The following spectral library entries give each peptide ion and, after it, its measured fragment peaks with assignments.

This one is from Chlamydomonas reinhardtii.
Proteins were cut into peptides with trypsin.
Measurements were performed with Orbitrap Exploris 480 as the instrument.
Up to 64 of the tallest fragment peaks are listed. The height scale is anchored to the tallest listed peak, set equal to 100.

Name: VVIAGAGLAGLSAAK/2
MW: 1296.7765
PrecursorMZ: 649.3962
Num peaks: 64
157.134 10 IA-CO internal
158.093 6
159.092 9
169.134 7
171.150 53 a_2
175.120 39
183.113 5
185.129 10 IA internal
185.165 10 VI-CO internal
199.145 73 b_2
200.092 100
200.103 5 AGA internal
211.108 11
213.161 7 VI internal
217.119 11
218.150 5 y_2
228.135 18
242.150 9 IAG internal
249.110 6
275.115 23
289.133 10
289.188 5 y_3
299.171 9 GAGL internal
312.229 19 b_3
313.188 5 IAGA internal
320.137 5
327.203 5
342.214 5
345.142 6
376.220 14 y_4
383.266 6 b_4
390.181 8
398.240 6
400.183 7
407.207 23
412.255 7
458.171 6
513.279 13
519.269 9
546.326 25 y_6
606.268 11
615.257 6
617.363 28 y_7
632.284 8
633.266 20
669.369 6
721.327 9
730.448 10 y_8
783.475 19
787.469 41 y_9
832.435 5
834.413 6
854.511 6
858.509 16 y_10
859.922 7
915.528 73 y_11
921.443 10
986.565 72 y_12
995.638 5
1049.499 11
1099.649 35 y_13
1248.603 6
1448.713 8
1519.759 22
Conf.: very high